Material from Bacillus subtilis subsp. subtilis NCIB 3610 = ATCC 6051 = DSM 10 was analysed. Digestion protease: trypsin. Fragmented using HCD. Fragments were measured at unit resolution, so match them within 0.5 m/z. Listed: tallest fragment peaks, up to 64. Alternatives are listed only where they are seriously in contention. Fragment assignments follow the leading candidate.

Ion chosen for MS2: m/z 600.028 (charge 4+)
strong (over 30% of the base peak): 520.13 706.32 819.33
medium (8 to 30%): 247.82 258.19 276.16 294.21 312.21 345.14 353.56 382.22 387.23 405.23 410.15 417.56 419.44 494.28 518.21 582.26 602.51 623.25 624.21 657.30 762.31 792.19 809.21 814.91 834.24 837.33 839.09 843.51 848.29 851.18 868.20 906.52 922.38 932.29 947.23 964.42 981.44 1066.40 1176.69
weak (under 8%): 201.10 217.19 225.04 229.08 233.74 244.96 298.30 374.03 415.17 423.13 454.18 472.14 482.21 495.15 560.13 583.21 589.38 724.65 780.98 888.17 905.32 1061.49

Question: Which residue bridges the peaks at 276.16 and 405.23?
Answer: The match is glutamate (E): gap 129.07, residue mass 129.04.

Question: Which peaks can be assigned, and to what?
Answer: 247.82 -> b_4^2; 258.19 -> y_2-H2O; 276.16 -> y_2; 294.21 -> b_2; 312.21 -> b_5^2; 387.23 -> y_3-H2O; 405.23 -> y_3; 419.44 -> b_7^2; 423.13 -> b_3; 494.28 -> b_4; 518.21 -> y_4; 602.51 -> y_10^2; 623.25 -> b_5; 624.21 -> b_5+i; 657.30 -> b_11-H2O^2; 724.65 -> y_12^2; 780.98 -> y_13^2; 819.33 -> b_7-H2O; 837.33 -> b_7; 888.17 -> y_15^2; 906.52 -> y_8; 1061.49 -> b_18^2; 1066.40 -> y_9

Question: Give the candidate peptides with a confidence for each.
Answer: RHEAEVDLMIHC[+57.0215]GDSELETR, very strong, 99%

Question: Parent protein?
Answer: Probable metallophosphoesterase YsnB (ysnB, P94559), residues 22 to 41.